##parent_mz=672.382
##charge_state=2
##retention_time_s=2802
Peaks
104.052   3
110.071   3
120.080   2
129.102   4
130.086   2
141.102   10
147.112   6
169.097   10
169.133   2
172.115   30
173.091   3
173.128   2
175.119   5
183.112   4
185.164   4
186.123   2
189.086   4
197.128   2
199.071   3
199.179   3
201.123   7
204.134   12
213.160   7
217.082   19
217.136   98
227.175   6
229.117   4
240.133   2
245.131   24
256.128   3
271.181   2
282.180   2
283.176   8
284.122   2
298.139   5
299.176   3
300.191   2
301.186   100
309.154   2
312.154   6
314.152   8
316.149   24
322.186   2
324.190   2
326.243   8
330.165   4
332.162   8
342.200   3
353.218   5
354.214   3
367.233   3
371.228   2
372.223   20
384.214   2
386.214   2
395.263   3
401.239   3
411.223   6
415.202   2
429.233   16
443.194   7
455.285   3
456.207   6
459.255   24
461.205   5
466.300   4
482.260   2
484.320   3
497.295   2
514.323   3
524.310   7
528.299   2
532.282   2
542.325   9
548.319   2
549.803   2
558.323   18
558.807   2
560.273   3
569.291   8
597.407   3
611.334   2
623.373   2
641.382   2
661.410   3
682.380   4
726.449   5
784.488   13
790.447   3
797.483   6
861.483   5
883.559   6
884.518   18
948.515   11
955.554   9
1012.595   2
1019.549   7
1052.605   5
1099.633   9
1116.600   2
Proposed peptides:
* MLSEVLLVSAPGK (almost certain, 99%)
Elemental formula: C60H106N14O18S
Measured neutral mass: 1342.749 Da
Order not fixed by the main ion series: M1-L2
What each peak is:
y1: 147.112
y2: 204.134
y3: 301.186
y4: 372.223
y5: 459.255
y6: 558.323
y8: 784.488
y9: 883.559
y10: 1012.595
y11: 1099.633
b2: 245.131
b3: 332.162
b4: 461.205
b5: 560.273
y1-H2O: 129.102
y1-NH3: 130.086
y2-H2O: 186.123
y3-H2O: 283.176
y4-H2O: 354.214
b3-H2O: 314.152
b4-H2O: 443.194
a2: 217.136
a5: 532.282
AP-CO internal: 141.102
AP internal: 169.097
LS-CO internal: 173.128
LS-H2O internal: 183.112
VL-CO internal: 185.164
SE-CO internal: 189.086
SE-H2O internal: 199.071
LL-CO internal: 199.179
LS internal: 201.123
VL internal: 213.160
SE internal: 217.082
LL internal: 227.175
EV internal: 229.117
SAP internal: 256.128
LVS-H2O internal: 282.180
SEV-H2O internal: 298.139
LVS internal: 300.191
LSE-H2O internal: 312.154
SEV internal: 316.149
EVL-H2O internal: 324.190
VLL internal: 326.243
LSE internal: 330.165
EVL internal: 342.200
LVSA internal: 371.228
LSEV internal: 429.233
EVLL internal: 455.285
imm. M: 104.052

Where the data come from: Conditions of this sample: run type: standard. Tandem mass spectra were obtained by HCD. Sample: chemically synthesised peptides.